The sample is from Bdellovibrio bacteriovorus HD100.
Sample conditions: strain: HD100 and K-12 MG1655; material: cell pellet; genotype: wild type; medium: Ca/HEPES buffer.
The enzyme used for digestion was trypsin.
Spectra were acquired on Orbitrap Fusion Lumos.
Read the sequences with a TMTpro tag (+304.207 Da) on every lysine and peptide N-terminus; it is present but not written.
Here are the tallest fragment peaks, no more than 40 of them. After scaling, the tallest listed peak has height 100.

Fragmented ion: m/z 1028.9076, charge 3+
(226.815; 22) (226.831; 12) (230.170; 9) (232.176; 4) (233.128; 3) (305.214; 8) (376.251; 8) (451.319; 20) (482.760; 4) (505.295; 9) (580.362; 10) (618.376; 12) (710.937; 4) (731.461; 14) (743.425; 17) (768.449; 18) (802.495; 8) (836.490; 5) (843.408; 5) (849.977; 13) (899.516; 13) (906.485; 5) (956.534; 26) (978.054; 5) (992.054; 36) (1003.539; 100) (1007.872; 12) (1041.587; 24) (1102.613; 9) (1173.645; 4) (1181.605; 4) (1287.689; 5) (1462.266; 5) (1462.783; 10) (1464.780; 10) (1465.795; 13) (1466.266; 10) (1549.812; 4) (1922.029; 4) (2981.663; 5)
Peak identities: 305.21 = cleaved tag, 376.25 = b1, 451.32 = y1, 505.30 = b2, 580.36 = y2, 618.38 = b3, 710.94 = b8 2+, 731.46 = b4, 743.43 = y3, 768.45 = b9 2+, 802.50 = b5, 849.98 = b10 2+, 899.52 = b11 2+, 906.49 = y4, 956.53 = b12 2+, 992.05 = b13 2+, 1003.54 = y5, 1041.59 = b14 2+, 1102.61 = y6, 1173.65 = y7, 1287.69 = y8, 1549.81 = y10
Likeliest peptide: AELLAGEKDYVNAVPYYEK
How sure: 99%
Next best: n/a
Modifications: only the fixed ones
Molecular formula: C124[13C]21H225N25[15N]6O41
Intensity explained: 72%
Neutral mass: 3083.701 Da
Order taken from the database: G6-K8